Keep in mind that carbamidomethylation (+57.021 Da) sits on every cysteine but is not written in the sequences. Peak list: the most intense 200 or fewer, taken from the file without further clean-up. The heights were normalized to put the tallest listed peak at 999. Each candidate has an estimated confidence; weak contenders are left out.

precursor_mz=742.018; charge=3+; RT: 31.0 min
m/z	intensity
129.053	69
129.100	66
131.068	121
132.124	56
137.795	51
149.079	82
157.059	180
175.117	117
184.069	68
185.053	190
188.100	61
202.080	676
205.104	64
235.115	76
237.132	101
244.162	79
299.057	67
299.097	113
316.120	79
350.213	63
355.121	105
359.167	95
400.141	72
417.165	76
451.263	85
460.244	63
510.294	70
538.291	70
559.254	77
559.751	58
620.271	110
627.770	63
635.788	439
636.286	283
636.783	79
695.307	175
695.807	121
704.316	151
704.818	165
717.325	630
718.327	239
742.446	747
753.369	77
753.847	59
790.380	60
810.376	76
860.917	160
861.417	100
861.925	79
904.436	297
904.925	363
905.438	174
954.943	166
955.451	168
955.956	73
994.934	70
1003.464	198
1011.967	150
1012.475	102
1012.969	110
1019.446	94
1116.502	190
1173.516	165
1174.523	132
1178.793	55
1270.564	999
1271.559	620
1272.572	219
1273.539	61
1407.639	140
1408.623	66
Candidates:
1) SNNTSTLVHPGPSSQPCGVER - firm
Molecular formula: C90H146N30O34S; Theoretical neutral mass: 2223.0338 Da; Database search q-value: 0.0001; Observed mass: 2223.032 Da; Stretches of unproven order: S1-N2, S13-Q15, G18-E20
Interpreted peaks: 1270.564: y(12); 202.080: b(2); 717.325: y(6); 1271.559: y(12) M+1; 635.788: y(12)²⁺; 904.436: y(17)²⁺; 636.286: y(12)²⁺ M+1; 718.327: y(6) M+1; 1272.572: y(12) M+2; 1003.464: y(19)-NH3²⁺; 185.053: b(2)-NH3; 1116.502: y(10); 695.307: y(13)-H2O²⁺; 955.451: y(18)²⁺ M+1; 954.943: y(18)²⁺; 704.818: y(13)²⁺ M+1; 1173.516: y(11); 860.917: y(16)²⁺; 704.316: y(13)²⁺; 1011.967: y(19)²⁺; 1407.639: y(13); 1174.523: y(11) M+1; 695.807: y(13)-H2O²⁺ M+1; 175.117: y(1); 299.097: b(3)-NH3; 620.271: y(5); 1012.969: y(19)²⁺ M+2; 1012.475: y(19)²⁺ M+1; 237.132: internal VH; 861.417: y(16)²⁺ M+1; 359.167: y(6)²⁺; 1019.446: y(9); 451.263: internal TLVH; 861.925: y(16)²⁺ M+2; 316.120: b(3); 636.783: y(12)²⁺ M+2; 235.115: internal HP; 417.165: b(4); 810.376: y(15)²⁺; 955.956: y(18)²⁺ M+2; 400.141: b(4)-NH3; 184.069: b(2)-H2O; 460.244: y(4); 350.213: internal LVH; 753.847: y(14)²⁺

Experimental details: The sample was prepared from Arabidopsis thaliana. For digestion, trypsin was used. For these measurements the instrument was Orbitrap Exploris 480 and fragmentation was done by HCD.